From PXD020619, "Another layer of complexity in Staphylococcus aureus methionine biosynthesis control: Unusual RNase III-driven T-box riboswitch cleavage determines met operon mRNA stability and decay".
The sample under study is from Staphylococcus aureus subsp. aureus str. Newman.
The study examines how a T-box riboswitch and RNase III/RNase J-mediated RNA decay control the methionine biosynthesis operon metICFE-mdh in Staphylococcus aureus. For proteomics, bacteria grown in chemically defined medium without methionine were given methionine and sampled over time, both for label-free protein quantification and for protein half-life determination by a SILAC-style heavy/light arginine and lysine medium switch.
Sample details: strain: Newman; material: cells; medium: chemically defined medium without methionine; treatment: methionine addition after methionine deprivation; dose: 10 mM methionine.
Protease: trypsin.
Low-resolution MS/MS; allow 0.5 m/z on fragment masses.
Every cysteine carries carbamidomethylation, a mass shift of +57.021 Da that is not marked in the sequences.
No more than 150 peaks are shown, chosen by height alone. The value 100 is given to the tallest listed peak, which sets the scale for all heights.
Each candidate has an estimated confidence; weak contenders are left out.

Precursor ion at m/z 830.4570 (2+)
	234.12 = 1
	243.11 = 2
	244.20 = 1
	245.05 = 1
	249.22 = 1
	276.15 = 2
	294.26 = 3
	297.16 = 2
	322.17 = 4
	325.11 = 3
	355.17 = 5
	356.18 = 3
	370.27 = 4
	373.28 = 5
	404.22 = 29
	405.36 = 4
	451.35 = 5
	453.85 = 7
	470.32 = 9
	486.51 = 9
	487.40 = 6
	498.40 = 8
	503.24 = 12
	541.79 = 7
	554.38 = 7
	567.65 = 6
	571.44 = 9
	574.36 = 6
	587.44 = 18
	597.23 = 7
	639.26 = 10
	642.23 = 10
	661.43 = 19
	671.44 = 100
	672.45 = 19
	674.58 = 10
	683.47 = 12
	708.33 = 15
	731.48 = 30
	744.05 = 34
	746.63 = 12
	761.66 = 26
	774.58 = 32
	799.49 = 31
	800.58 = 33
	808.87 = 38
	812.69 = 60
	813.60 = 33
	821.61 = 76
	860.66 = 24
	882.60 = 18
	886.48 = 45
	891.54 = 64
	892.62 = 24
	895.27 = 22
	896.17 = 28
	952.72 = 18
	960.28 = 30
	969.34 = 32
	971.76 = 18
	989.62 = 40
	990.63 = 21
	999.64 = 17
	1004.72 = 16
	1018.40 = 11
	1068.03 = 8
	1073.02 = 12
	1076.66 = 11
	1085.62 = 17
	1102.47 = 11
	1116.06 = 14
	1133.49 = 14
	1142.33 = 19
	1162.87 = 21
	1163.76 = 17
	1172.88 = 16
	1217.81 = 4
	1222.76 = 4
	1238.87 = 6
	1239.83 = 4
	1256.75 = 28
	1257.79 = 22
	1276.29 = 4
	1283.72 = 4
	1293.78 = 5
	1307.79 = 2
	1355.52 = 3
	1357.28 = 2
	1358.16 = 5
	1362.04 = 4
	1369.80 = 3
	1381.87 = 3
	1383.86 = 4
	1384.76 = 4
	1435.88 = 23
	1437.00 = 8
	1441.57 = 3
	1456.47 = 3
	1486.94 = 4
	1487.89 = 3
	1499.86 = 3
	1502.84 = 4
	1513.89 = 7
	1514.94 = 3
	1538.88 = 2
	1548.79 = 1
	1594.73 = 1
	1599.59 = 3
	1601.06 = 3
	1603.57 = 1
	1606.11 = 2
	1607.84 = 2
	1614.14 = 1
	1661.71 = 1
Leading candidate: AAEILYISQPAVTQR
Probability: 99%
Alternative assignments: none close
Modifications: none; Formula: C74H122N20O23; Theoretical neutral mass: 1658.8992 Da; Explained intensity: 32%; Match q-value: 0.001; Protein: Uncharacterized protein (NWMN_0641, A0A0H3KEX5); Taxon: Staphylococcus aureus; Neutral mass: 1658.899 Da; Stretches of unproven order: A1-L5, T13-R15
Marked peaks: {"671.44": "y6", "821.61": "prec-H2O++", "886.48": "y8", "989.62": "b9", "774.58": "b7", "799.49": "y7", "404.22": "y3", "1256.75": "b12", "990.63": "b9 M+1", "661.43": "b6", "672.45": "y6 M+1", "999.64": "y9", "503.24": "y4", "470.32": "a5", "498.40": "b5", "574.36": "y5", "1238.87": "b12-H2O", "405.36": "y3 M+1", "1499.86": "y13-H2O"}